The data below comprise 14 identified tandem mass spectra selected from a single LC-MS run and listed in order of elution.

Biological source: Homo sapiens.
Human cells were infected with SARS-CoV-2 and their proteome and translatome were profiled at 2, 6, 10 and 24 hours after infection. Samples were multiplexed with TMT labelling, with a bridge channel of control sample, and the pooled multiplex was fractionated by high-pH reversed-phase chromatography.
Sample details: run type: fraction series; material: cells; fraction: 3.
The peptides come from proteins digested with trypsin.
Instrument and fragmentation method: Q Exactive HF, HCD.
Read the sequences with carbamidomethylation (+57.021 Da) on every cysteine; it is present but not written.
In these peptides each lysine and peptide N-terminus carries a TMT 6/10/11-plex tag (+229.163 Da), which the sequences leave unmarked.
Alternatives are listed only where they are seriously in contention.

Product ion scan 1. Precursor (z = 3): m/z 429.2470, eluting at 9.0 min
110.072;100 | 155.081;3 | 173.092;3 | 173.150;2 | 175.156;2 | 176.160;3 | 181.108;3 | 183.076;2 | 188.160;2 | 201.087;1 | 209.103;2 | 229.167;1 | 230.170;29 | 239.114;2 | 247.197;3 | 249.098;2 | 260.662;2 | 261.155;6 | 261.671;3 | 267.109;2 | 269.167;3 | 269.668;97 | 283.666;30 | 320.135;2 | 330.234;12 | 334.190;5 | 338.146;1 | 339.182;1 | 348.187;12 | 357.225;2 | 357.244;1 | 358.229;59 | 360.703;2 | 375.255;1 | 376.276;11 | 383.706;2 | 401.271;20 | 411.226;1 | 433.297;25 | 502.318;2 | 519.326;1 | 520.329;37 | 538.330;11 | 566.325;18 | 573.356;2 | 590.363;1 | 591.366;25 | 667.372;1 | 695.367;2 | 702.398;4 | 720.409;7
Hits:
- QAHEASGK	very high
Modified residues: only the fixed ones | Explained intensity: 75% | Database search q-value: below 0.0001
Fragment matches: y1+ = 376.276, y2+ = 433.297, y3+ = 520.329, y4+ = 591.366, y5+ = 720.409, b1+ = 358.229, b3+ = 566.325, b3++ = 283.666, b4+ = 695.367, b4++ = 348.187, b5++ = 383.706, y3-H2O+ = 502.318, y4-H2O+ = 573.356, y5-H2O+ = 702.398, b4-H2O++ = 339.182, a1+ = 330.234, a2+ = 401.271, a3+ = 538.330, a4+ = 667.372, int EA-CO = 173.092, int AH-CO = 181.108, int EA-H2O = 183.076, int EA = 201.087, int AH = 209.103, int HE-CO = 239.114, int HE-H2O = 249.098, int HE = 267.109, int AHE-H2O = 320.135, int AHE = 338.146, immonium H = 110.072, intact tag = 230.170

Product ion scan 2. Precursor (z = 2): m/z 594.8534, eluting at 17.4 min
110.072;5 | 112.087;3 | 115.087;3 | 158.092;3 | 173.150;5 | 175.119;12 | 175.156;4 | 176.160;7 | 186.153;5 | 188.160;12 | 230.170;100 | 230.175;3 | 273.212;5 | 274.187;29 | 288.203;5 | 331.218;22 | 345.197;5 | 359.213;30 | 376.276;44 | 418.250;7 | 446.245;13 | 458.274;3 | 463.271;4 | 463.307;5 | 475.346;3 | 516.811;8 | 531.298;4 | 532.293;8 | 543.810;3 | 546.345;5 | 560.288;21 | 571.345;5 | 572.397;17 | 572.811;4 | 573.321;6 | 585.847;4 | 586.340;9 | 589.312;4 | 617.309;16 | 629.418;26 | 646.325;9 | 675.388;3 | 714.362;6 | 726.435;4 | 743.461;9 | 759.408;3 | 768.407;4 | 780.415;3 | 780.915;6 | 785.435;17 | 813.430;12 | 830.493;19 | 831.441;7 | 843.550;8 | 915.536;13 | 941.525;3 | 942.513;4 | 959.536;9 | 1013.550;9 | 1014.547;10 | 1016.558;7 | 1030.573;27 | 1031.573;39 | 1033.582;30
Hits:
- ESNGPVK	very high
Modified residues: only the fixed ones | Explained intensity: 53% | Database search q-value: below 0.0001
Fragment matches: y1+ = 376.276, y2+ = 475.346, y3+ = 572.397, y4+ = 629.418, y5+ = 743.461, y6+ = 830.493, b1+ = 359.213, b2+ = 446.245, b3+ = 560.288, b4+ = 617.309, b5+ = 714.362, b6+ = 813.430, y5-NH3+ = 726.435, a1+ = 331.218, a2+ = 418.250, a3+ = 532.293, a4+ = 589.312, a6+ = 785.435, precursor-H2O++ = 585.847, precursor-NH3++ = 586.340, intact tag = 230.170

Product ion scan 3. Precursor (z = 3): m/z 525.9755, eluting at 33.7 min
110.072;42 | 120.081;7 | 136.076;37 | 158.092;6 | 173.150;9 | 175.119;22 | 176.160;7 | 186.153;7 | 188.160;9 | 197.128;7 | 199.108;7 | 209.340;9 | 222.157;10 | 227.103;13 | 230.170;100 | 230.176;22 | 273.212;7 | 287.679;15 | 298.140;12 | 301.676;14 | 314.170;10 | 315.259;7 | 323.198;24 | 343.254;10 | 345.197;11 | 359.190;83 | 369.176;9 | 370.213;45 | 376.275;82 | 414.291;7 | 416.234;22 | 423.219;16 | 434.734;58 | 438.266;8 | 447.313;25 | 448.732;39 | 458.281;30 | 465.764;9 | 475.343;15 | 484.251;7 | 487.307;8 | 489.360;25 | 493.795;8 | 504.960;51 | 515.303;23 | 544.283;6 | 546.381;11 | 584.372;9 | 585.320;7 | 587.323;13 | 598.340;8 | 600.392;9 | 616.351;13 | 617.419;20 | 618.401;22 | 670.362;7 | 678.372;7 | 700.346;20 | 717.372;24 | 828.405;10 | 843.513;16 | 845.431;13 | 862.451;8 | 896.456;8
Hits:
- RSEDQIELK	very high
Modified residues: only the fixed ones | Explained intensity: 35% | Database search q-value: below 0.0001
Fragment matches: y1+ = 376.275, y2+ = 489.360, y3+ = 618.401, b3++ = 301.676, b4+ = 717.372, b4++ = 359.190, b5+ = 845.431, b5++ = 423.219, b7++ = 544.283, y3-H2O+ = 600.392, b3-NH3+ = 585.320, b4-NH3+ = 700.346, b5-NH3+ = 828.405, intact tag = 230.170

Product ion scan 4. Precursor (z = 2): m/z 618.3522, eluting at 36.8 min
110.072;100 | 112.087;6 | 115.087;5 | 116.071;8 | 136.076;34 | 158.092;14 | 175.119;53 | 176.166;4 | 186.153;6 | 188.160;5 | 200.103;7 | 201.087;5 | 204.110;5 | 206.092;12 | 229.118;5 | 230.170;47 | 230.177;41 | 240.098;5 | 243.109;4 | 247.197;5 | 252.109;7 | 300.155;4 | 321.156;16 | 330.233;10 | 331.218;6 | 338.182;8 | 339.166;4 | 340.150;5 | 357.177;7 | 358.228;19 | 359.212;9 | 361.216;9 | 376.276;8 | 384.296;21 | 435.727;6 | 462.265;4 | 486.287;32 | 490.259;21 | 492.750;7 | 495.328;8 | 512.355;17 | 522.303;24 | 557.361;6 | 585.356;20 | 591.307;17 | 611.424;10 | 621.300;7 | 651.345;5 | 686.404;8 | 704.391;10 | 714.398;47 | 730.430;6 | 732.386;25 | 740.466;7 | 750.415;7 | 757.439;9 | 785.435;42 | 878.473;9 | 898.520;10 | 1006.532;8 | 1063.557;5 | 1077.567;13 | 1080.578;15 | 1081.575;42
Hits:
- QQVEALYR	very high
Modified residues: only the fixed ones | Explained intensity: 46% | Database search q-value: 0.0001
Fragment matches: y1+ = 175.119, y2+ = 338.182, y4+ = 522.303, y5+ = 651.345, y6+ = 750.415, y7+ = 878.473, b1+ = 358.228, b2+ = 486.287, b3+ = 585.356, b4+ = 714.398, b5+ = 785.435, b6+ = 898.520, y1-NH3+ = 158.092, y2-NH3+ = 321.156, a1+ = 330.233, a3+ = 557.361, a4+ = 686.404, a5+ = 757.439, int VEA = 300.155, int QVE-H2O = 339.166, int QVE = 357.177, immonium R-NH3 = 112.087, immonium Y = 136.076, intact tag = 230.170

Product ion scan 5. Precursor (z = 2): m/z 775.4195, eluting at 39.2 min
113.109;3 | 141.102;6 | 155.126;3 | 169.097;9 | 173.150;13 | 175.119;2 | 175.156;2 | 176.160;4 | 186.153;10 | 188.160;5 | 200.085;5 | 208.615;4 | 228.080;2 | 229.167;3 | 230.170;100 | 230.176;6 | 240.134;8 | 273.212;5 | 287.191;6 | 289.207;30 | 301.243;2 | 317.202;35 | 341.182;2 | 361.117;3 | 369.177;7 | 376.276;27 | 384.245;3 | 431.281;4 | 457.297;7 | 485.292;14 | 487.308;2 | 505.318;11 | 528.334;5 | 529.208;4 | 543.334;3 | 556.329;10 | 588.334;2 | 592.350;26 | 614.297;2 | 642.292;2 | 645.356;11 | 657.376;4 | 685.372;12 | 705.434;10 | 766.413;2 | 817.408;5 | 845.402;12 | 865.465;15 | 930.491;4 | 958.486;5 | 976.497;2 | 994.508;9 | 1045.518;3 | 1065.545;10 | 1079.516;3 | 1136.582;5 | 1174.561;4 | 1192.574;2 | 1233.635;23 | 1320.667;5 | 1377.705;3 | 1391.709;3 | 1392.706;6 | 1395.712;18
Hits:
- SPAAECLSEK	very high
Modified residues: only the fixed ones | Explained intensity: 75% | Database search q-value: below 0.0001
Fragment matches: y1+ = 376.276, y2+ = 505.318, y3+ = 592.350, y4+ = 705.434, y5+ = 865.465, y6+ = 994.508, y7+ = 1065.545, y8+ = 1136.582, y9+ = 1233.635, b1+ = 317.202, b3+ = 485.292, b4+ = 556.329, b5+ = 685.372, b6+ = 845.402, b7+ = 958.486, b8+ = 1045.518, b9+ = 1174.561, y2-H2O+ = 487.308, y6-H2O+ = 976.497, a1+ = 289.207, a3+ = 457.297, a4+ = 528.334, a5+ = 657.376, a6+ = 817.408, a7+ = 930.491, precursor-H2O++ = 766.413, int PA-CO = 141.102, int PA = 169.097, int PAA = 240.134, int AEC = 361.117, int PAAE = 369.177, int PAAEC = 529.208, int PAAECL = 642.292, intact tag = 230.170

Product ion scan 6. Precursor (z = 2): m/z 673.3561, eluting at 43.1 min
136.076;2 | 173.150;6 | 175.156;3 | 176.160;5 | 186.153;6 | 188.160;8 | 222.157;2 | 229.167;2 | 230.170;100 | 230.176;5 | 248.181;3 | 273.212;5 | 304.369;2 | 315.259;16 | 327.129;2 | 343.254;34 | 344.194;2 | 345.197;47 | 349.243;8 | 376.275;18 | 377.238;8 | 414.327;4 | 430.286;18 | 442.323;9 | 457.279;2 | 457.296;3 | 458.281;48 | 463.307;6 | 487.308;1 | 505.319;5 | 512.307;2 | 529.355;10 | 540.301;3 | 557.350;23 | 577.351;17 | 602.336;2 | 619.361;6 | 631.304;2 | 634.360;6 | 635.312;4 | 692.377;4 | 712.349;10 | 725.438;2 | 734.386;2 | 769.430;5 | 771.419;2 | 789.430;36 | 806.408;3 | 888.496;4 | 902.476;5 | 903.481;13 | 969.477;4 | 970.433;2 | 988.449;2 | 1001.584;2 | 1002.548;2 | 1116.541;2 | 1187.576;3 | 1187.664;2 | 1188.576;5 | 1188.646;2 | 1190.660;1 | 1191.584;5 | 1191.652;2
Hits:
- FYGDEEK	high
Modified residues: only the fixed ones | Explained intensity: 30% | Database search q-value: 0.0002
Fragment matches: y1+ = 376.275, y2+ = 505.319, y3+ = 634.360, y5+ = 806.408, y6+ = 969.477, b1+ = 377.238, b2+ = 540.301, b4+ = 712.349, b6+ = 970.433, y2-H2O+ = 487.308, a1+ = 349.243, a2+ = 512.307, immonium Y = 136.076, intact tag = 230.170
Probably mixed in: LVPADNEK, charge 2, m/z 672.40; its peaks: b2+ = 442.323, y3+ = 619.361, b5+ = 725.438, y4+ = 734.386, y6+ = 902.476

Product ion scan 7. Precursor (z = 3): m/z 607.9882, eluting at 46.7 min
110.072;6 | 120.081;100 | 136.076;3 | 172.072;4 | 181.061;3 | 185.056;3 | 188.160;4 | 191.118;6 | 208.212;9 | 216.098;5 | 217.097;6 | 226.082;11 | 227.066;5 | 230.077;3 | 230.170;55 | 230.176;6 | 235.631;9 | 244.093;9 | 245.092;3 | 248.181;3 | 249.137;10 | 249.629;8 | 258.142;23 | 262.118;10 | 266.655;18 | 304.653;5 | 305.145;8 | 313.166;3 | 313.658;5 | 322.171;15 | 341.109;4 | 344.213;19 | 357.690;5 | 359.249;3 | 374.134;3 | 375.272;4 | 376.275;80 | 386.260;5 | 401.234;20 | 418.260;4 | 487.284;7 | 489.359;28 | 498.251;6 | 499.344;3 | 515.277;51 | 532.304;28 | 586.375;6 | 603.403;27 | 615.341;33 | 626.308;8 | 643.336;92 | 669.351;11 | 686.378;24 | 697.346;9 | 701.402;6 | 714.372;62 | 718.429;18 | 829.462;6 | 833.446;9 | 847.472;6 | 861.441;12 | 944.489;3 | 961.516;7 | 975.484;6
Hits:
- NGNQAFNEDNLK	very high
Modified residues: only the fixed ones | Explained intensity: 77% | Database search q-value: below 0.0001
Fragment matches: y1+ = 376.275, y2+ = 489.359, y3+ = 603.403, y4+ = 718.429, y5+ = 847.472, y6+ = 961.516, b1+ = 344.213, b2+ = 401.234, b3+ = 515.277, b4+ = 643.336, b5+ = 714.372, b6+ = 861.441, b7+ = 975.484, y1-NH3+ = 359.249, y3-NH3+ = 586.375, y4-NH3+ = 701.402, y5-H2O+ = 829.462, y6-NH3+ = 944.489, b3-NH3+ = 498.251, b4-NH3+ = 626.308, b5-NH3+ = 697.346, a3+ = 487.284, a4+ = 615.341, a5+ = 686.378, a6+ = 833.446, int GN = 172.072, int NE-CO = 216.098, int NE-H2O = 226.082, int DN = 230.077, int NE = 244.093, int FN = 262.118, immonium F = 120.081, intact tag = 230.170

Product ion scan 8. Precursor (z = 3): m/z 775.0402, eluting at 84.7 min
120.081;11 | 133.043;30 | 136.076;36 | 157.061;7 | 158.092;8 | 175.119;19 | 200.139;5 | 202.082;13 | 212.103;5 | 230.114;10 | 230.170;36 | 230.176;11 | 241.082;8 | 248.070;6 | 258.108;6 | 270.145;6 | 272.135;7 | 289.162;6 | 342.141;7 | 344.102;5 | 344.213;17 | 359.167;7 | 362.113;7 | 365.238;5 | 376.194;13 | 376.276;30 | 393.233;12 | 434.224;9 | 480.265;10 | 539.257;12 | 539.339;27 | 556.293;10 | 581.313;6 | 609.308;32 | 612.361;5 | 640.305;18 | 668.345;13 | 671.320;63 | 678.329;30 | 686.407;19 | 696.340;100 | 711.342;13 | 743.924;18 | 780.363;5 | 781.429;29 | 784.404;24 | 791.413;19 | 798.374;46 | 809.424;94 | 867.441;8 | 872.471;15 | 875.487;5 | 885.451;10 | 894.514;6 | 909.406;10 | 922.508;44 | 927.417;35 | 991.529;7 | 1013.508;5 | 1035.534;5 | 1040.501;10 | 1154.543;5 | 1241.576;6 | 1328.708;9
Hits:
- YSESLLCSNLESATYSNR	very high
Modified residues: only the fixed ones | Explained intensity: 68% | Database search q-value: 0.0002
Fragment matches: y1+ = 175.119, y2+ = 289.162, y3+ = 376.194, y4+ = 539.257, y5+ = 640.305, y6+ = 711.342, y7+ = 798.374, y8+ = 927.417, y9+ = 1040.501, y10+ = 1154.543, y11+ = 1241.576, b1+ = 393.233, b2+ = 480.265, b3+ = 609.308, b4+ = 696.340, b5+ = 809.424, b6+ = 922.508, y1-NH3+ = 158.092, y2-NH3+ = 272.135, y3-NH3+ = 359.167, y7-H2O+ = 780.363, y8-H2O+ = 909.406, b4-H2O+ = 678.329, b5-H2O+ = 791.413, a1+ = 365.238, a3+ = 581.313, a4+ = 668.345, a5+ = 781.429, a6+ = 894.514, int SN = 202.082, int CS = 248.070, int CSN-H2O = 344.102, int CSN = 362.113, immonium C(cam) = 133.043, immonium Y = 136.076, intact tag = 230.170

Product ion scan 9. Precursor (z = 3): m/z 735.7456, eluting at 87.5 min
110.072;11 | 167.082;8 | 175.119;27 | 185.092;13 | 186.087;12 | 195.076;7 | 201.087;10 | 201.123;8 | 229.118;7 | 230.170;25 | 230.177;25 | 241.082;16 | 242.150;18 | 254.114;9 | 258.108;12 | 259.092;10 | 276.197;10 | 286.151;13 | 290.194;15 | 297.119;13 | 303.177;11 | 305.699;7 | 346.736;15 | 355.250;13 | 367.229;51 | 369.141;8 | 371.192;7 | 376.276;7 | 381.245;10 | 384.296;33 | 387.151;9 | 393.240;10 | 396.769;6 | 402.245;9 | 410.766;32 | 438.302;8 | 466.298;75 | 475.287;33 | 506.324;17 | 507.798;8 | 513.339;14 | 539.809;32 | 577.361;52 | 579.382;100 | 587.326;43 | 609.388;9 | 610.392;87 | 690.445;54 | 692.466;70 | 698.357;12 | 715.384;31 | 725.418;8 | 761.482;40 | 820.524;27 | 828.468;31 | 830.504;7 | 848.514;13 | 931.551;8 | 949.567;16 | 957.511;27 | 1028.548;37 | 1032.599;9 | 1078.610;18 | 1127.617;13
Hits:
- HVLLQEEVAELQGQVQR	very high
Modified residues: only the fixed ones | Explained intensity: 65% | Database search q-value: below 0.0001
Fragment matches: y1+ = 175.119, y2+ = 303.177, y3+ = 402.245, y5+ = 587.326, y6+ = 715.384, y7+ = 828.468, y8+ = 957.511, y9+ = 1028.548, y10+ = 1127.617, b1+ = 367.229, b2+ = 466.298, b3+ = 579.382, b3++ = 290.194, b4+ = 692.466, b4++ = 346.736, b5+ = 820.524, b5++ = 410.766, b6+ = 949.567, b6++ = 475.287, b7+ = 1078.610, b7++ = 539.809, y2-NH3+ = 286.151, y6-NH3+ = 698.357, b6-H2O+ = 931.551, a2+ = 438.302, int QG = 186.087, int AE = 201.087, int EV-CO = 201.123, int EV = 229.118, int EE-H2O = 241.082, int LQ = 242.150, int QE = 258.108, int EE = 259.092, int QEE-H2O = 369.141, int LQE = 371.192, int QEE = 387.151, immonium H = 110.072, intact tag = 230.170

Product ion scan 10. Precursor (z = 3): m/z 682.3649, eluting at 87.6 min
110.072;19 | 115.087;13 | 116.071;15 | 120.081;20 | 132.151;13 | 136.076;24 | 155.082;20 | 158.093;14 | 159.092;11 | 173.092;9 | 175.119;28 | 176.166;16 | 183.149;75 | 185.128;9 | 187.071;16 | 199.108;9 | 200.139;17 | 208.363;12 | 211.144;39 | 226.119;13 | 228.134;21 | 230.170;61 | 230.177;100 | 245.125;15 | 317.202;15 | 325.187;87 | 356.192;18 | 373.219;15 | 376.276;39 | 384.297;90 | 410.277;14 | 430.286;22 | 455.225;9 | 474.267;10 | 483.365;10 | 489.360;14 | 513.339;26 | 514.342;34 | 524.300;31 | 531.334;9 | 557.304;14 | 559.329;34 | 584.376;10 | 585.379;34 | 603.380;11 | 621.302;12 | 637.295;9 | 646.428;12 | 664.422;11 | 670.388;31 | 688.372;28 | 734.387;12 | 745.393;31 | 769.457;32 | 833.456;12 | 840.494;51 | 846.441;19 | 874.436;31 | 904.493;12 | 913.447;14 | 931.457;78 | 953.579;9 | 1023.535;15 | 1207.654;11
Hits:
- SLEEGEGPIAVIM[Oxidation]TPTR	very high
Modified residues: oxidation on M13 | Explained intensity: 39% | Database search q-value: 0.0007
Fragment matches: y1+ = 175.119, y3+ = 373.219, y4+ = 474.267, y5+ = 621.302, y6+ = 734.387, y7+ = 833.456, y8+ = 904.493, b1+ = 317.202, b2+ = 430.286, b3+ = 559.329, b4+ = 688.372, b5+ = 745.393, b6+ = 874.436, b7+ = 931.457, y1-NH3+ = 158.093, y3-NH3+ = 356.192, y5-CH4SO+ = 557.304, y6-CH4SO+ = 670.388, y7-CH4SO+ = 769.457, y8-CH4SO+ = 840.494, y9-CH4SO+ = 953.579, b7-H2O+ = 913.447, a3+ = 531.334, a6+ = 846.441, intact tag = 230.170

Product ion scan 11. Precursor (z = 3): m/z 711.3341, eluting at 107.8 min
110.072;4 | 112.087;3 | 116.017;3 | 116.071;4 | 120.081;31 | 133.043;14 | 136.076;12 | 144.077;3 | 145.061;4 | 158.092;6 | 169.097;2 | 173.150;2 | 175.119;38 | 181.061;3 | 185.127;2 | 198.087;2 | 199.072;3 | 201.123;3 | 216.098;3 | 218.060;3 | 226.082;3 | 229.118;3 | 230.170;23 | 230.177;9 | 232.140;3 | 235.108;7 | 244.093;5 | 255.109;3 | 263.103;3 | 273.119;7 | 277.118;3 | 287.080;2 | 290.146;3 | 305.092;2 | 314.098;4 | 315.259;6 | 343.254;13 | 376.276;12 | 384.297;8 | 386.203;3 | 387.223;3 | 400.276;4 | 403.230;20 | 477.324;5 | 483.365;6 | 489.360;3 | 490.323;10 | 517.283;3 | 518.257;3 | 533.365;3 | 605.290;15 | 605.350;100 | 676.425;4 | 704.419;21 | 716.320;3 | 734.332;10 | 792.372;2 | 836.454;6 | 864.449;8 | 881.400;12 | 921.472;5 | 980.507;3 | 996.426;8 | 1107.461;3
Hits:
- LFDVCGSQDFESDLDR	very high
Modified residues: only the fixed ones | Explained intensity: 79% | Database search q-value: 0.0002
Fragment matches: y1+ = 175.119, y2+ = 290.146, y3+ = 403.230, y4+ = 518.257, y5+ = 605.290, y6+ = 734.332, y7+ = 881.400, y8+ = 996.426, b1+ = 343.254, b2+ = 490.323, b3+ = 605.350, b4+ = 704.419, b5+ = 864.449, b6+ = 921.472, y1-NH3+ = 158.092, y2-NH3+ = 273.119, y3-NH3+ = 386.203, y6-H2O+ = 716.320, y9-NH3+ = 1107.461, a1+ = 315.259, a4+ = 676.425, a5+ = 836.454, int GS = 145.061, int SQ-H2O = 198.087, int DL-CO = 201.123, int SQ = 216.098, int CG = 218.060, int DL = 229.118, int FD-CO = 235.108, int QD = 244.093, int FD = 263.103, int FE = 277.118, int CGS-H2O = 287.080, int CGS = 305.092, immonium R-NH3 = 112.087, immonium F = 120.081, immonium C(cam) = 133.043, intact tag = 230.170

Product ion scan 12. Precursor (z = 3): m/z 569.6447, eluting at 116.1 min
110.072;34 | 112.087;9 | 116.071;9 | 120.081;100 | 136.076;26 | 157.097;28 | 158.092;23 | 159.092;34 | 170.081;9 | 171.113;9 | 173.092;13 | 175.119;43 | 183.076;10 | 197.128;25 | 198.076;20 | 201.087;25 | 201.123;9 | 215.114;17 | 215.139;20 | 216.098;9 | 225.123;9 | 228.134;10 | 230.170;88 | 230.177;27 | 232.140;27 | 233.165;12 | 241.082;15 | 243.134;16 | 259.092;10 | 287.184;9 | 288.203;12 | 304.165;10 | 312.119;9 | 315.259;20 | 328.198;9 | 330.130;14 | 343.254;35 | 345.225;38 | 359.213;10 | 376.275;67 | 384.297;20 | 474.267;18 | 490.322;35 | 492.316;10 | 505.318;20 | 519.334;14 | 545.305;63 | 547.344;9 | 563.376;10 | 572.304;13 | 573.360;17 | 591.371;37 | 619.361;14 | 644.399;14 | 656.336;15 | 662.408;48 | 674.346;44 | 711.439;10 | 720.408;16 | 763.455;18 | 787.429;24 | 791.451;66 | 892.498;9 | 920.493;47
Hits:
- IFTAEELEAEIGR	very high
Modified residues: only the fixed ones | Explained intensity: 68% | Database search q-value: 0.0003
Fragment matches: y1+ = 175.119, y2+ = 232.140, y3+ = 345.225, y4+ = 474.267, y5+ = 545.305, y6+ = 674.346, y7+ = 787.429, b1+ = 343.254, b2+ = 490.322, b3+ = 591.371, b4+ = 662.408, b5+ = 791.451, b6+ = 920.493, y1-NH3+ = 158.092, y2-NH3+ = 215.114, y3-NH3+ = 328.198, y6-H2O+ = 656.336, b3-H2O+ = 573.360, b4-H2O+ = 644.399, a1+ = 315.259, a3+ = 563.376, a5+ = 763.455, a6+ = 892.498, int IG = 171.113, int TA = 173.092, int AE-H2O = 183.076, int AE = 201.087, int EL-CO = 215.139, int EL-H2O = 225.123, int EE-H2O = 241.082, int EL = 243.134, int EE = 259.092, int AEE-H2O = 312.119, int AEE = 330.130, immonium R-NH3 = 112.087, immonium F = 120.081, intact tag = 230.170

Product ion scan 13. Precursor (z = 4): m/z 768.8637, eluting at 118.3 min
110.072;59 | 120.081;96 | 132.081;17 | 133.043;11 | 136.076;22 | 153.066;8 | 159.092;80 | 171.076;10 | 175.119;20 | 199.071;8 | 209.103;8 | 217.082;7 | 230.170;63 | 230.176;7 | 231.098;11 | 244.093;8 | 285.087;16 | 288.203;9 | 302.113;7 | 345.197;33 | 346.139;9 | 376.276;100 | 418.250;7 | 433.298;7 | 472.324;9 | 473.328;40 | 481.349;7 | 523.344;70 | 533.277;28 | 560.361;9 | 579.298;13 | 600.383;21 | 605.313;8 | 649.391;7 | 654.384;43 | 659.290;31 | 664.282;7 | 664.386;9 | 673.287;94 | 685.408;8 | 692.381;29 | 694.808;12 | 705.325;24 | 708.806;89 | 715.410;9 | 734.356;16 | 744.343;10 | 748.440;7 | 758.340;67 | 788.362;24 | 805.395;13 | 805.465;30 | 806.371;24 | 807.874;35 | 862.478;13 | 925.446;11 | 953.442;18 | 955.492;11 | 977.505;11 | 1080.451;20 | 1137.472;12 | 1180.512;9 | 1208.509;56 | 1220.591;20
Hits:
- DPYEACDGAHAVVICTEWDMFK	very high
Modified residues: only the fixed ones | Explained intensity: 66% | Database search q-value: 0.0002
Fragment matches: y1+ = 376.276, y2+ = 523.344, y3+ = 654.384, y5+ = 955.492, b1+ = 345.197, b3+ = 605.313, b4+ = 734.356, b5+ = 805.395, b7+ = 1080.451, b8+ = 1137.472, b9+ = 1208.509, b10++ = 673.287, b11++ = 708.806, b12++ = 758.340, b13++ = 807.874, b10-H2O++ = 664.282, a9+ = 1180.512, int AH = 209.103, int TE = 231.098, int DGA = 244.093, int WD = 302.113, immonium H = 110.072, immonium F = 120.081, immonium C(cam) = 133.043, immonium Y = 136.076, immonium W = 159.092, intact tag = 230.170

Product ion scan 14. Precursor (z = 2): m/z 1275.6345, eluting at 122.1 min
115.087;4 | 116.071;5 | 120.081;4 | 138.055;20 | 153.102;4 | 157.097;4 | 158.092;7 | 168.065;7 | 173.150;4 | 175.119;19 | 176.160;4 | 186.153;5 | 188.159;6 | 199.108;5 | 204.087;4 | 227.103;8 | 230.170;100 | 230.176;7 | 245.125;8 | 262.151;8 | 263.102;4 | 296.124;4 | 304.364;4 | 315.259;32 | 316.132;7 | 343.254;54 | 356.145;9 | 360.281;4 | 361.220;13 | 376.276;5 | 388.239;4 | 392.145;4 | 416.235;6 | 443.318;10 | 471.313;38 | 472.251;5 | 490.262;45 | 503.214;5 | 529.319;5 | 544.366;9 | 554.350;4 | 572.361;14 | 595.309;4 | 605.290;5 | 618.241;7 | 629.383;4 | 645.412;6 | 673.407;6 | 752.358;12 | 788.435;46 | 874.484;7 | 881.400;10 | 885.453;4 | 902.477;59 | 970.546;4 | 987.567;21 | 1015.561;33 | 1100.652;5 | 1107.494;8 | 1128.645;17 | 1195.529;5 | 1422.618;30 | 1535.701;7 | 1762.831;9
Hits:
- LQTTDNLLPMSPEEFDEVSR	very high
Modified residues: only the fixed ones | Explained intensity: 85% | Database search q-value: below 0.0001
Fragment matches: y1+ = 175.119, y2+ = 262.151, y3+ = 361.220, y4+ = 490.262, y5+ = 605.290, y6+ = 752.358, y7+ = 881.400, y9+ = 1107.494, y12+ = 1422.618, y13+ = 1535.701, y15+ = 1762.831, b1+ = 343.254, b2+ = 471.313, b3+ = 572.361, b4+ = 673.407, b5+ = 788.435, b6+ = 902.477, b7+ = 1015.561, b8+ = 1128.645, y1-NH3+ = 158.092, y2-NH3+ = 245.125, y4-H2O+ = 472.251, b3-H2O+ = 554.350, b6-NH3+ = 885.453, a1+ = 315.259, a2+ = 443.318, a3+ = 544.366, a4+ = 645.412, a6+ = 874.484, a7+ = 987.567, a8+ = 1100.652, int PE-CO = 199.108, int PE = 227.103, int FD = 263.102, int PMS = 316.132, int PEE = 356.145, int EFD = 392.145, int PEEF = 503.214, int PEEFD = 618.241, immonium F = 120.081, intact tag = 230.170